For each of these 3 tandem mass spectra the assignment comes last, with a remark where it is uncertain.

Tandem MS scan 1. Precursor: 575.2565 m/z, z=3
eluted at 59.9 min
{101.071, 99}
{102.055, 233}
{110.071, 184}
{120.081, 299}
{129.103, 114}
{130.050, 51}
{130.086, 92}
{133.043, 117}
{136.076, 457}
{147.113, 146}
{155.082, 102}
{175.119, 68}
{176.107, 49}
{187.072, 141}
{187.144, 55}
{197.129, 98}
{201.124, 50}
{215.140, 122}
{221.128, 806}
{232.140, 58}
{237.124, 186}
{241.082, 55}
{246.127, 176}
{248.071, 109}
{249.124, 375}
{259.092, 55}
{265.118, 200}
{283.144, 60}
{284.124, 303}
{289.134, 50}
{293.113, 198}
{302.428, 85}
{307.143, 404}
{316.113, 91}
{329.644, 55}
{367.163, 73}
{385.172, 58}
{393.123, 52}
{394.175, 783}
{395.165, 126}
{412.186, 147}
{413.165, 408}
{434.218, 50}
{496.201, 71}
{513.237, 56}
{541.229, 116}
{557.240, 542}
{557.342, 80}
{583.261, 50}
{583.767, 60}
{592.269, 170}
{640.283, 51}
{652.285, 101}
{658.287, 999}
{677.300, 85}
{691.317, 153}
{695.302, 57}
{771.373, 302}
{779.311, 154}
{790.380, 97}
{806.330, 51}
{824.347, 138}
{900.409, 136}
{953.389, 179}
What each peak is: Imm-E at 102.055 | Imm-F at 120.081 | y1-H2O at 129.103 | y1-NH3 at 130.086 | Imm-C(cam) at 133.043 | Imm-Y at 136.076 | y1 at 147.113 | internal-PG at 155.082 | internal-GE at 187.072 | internal-IT-CO at 187.144 | internal-IT-H2O at 197.129 | internal-IT at 215.140 | a2 at 221.128 | internal-TY-CO at 237.124 | internal-EE-H2O at 241.082 | internal-SC(+57.02) at 248.071 | b2 at 249.124 | internal-EE at 259.092 | internal-TY at 265.118 | internal-EPG at 284.124 | y2-H2O at 289.134 | internal-YE at 293.113 | y2 at 307.143 | internal-GEE at 316.113 | y5++ at 329.644 | y3 at 394.175 | b3 at 412.186 | internal-EPGE at 413.165 | a4 at 513.237 | b4 at 541.229 | y4 at 557.240 | y10-H2O++ at 583.261 | y10-H2O++ isotope at 583.767 | y10++ at 592.269 | y5 at 658.287 | b6 at 695.302 | y6 at 771.373 | b7-H2O at 806.330 | b7 at 824.347 | y7 at 900.409 | b8 at 953.389
First choice: TFYEPGEEITYSC(+57.02)K
Confidence: secure, 99%
Could also be: none found

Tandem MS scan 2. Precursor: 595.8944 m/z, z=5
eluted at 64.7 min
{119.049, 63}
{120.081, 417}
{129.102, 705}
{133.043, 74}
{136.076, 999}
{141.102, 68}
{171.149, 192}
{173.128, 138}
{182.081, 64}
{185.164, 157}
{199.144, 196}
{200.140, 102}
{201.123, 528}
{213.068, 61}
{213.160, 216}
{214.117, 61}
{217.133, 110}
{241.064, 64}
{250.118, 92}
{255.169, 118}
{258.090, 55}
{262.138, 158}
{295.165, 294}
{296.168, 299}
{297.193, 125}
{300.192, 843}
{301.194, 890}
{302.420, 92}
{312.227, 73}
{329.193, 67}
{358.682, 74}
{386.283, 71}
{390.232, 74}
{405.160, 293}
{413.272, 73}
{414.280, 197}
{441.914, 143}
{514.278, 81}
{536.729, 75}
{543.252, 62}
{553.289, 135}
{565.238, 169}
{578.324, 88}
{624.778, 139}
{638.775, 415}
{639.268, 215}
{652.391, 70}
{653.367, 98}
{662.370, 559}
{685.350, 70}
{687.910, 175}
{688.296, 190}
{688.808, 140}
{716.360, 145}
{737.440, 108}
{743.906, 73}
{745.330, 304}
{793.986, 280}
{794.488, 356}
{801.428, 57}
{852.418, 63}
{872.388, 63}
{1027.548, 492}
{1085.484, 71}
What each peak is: Imm-F at 120.081 | y1-H2O at 129.102 | a1 at 133.043 | Imm-Y at 136.076 | b2 at 258.090 | y2 at 262.138 | internal-PAK at 297.193 | y5++ at 358.682 | y3 at 390.232 | b3 at 405.160 | y11+++ at 441.914 | y8++ at 514.278 | b9++ at 536.729 | y4 at 553.289 | b10++ at 565.238 | y9++ at 578.324 | b11++ at 638.775 | y11-H2O++ at 653.367 | y11++ at 662.370 | b12++ at 688.296 | y5 at 716.360 | y12++ at 743.906 | b13++ at 745.330 | y8 at 1027.548
First choice: C(+57.02)PFPSRPDN(+0.98)GFVNYPAKPTLYYKDK
Confidence: probable, 90%
Could also be: none found

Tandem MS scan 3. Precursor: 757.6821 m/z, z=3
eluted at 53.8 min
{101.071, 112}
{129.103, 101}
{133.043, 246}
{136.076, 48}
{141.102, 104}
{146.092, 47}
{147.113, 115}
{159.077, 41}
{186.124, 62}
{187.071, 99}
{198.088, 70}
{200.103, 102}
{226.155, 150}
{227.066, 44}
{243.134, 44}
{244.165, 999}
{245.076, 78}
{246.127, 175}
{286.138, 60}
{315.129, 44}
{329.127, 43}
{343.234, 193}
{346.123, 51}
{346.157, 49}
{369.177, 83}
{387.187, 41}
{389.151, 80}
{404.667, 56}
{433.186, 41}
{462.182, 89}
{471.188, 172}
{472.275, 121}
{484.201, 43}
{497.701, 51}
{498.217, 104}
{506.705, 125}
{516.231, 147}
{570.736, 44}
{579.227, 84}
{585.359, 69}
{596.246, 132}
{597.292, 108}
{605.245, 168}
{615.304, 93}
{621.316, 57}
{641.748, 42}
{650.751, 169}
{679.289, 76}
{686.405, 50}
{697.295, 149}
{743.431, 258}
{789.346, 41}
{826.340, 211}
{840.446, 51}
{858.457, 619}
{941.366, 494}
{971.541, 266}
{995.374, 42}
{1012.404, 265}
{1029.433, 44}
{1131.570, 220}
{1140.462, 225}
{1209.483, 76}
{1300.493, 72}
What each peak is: Imm-Q at 101.071 | y1-H2O at 129.103 | Imm-C(cam) at 133.043 | Imm-Y at 136.076 | y1 at 147.113 | internal-GT at 159.077 | internal-DA at 187.071 | internal-AQ at 200.103 | y2-H2O at 226.155 | internal-ED-H2O at 227.066 | internal-IE at 243.134 | y2 at 244.165 | internal-ED at 245.076 | internal-IDG at 286.138 | internal-DAQ at 315.129 | b2-NH3 at 329.127 | y3 at 343.234 | internal-TED at 346.123 | b2 at 346.157 | internal-IDGT at 387.187 | internal-C(+57.02)ID at 389.151 | b6-H2O++ at 404.667 | b3 at 433.186 | b7-H2O++ at 462.182 | b7++ at 471.188 | y4 at 472.275 | b8-H2O++ at 497.701 | b8++ at 506.705 | b9++ at 570.736 | b4-NH3 at 579.227 | y5 at 585.359 | b4 at 596.246 | y11-H2O++ at 621.316 | b10-H2O++ at 641.748 | b10++ at 650.751 | b5-H2O at 679.289 | y6 at 686.405 | b5 at 697.295 | y7 at 743.431 | b6 at 826.340 | y8-H2O at 840.446 | y8 at 858.457 | b7 at 941.366 | y9 at 971.541 | b8-NH3 at 995.374 | b8 at 1012.404 | y10 at 1131.570 | b9 at 1140.462 | b10 at 1300.493
First choice: K(+57.02)C(+57.02)SYTEDAQC(+57.02)IDGTIEVPK
Confidence: uncertain, 45%
Could also be: (+57.02)-KC(+57.02)SYTEDAQC(+57.02)IDGTIEVPK (uncertain, 45%)
The peaks do not settle the modification site.

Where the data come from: Species: Homo sapiens. Sample conditions: material: synovial fluid; clinical group: knee osteoarthritis. The protein sample was treated with trypsin for digestion. Mass spectrometer Q Exactive HF-X, fragmentation HCD.